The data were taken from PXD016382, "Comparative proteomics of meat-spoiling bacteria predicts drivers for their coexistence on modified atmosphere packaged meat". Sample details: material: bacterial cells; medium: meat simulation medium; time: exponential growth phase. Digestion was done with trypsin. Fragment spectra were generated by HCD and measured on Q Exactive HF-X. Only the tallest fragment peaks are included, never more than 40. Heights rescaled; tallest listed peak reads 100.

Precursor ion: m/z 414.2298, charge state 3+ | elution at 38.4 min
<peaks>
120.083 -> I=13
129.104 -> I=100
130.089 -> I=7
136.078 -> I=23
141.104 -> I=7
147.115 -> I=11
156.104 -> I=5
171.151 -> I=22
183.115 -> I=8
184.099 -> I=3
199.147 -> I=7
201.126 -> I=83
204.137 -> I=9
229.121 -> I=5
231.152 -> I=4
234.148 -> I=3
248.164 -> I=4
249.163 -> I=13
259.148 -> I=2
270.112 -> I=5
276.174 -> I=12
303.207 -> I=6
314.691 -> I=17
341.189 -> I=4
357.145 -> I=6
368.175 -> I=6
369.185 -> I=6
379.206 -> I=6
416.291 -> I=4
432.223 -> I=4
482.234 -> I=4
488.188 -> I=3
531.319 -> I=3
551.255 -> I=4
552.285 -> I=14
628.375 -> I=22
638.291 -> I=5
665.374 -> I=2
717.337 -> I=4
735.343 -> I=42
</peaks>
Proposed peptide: FKADEAYLVGK
Confidence: 99%
Mods: none
Precursor error: +14.2 ppm
Cleavages seen: 5 of 10
Annotation: 129.10 (y1-H2O); 136.08 (Imm-Y); 120.08 (Imm-F); 276.17 (b2); 147.12 (y1); 204.14 (y2); 130.09 (y1-NH3); 303.21 (y3); 416.29 (y4); 259.15 (b2-NH3)
Likely co-fragmented peptide: DLFKPSGDMTK (3+, m/z 413.55): 229.12 (b2); 248.16 (y2); 379.21 (y3); 551.26 (y5); 638.29 (y6); 735.34 (y7)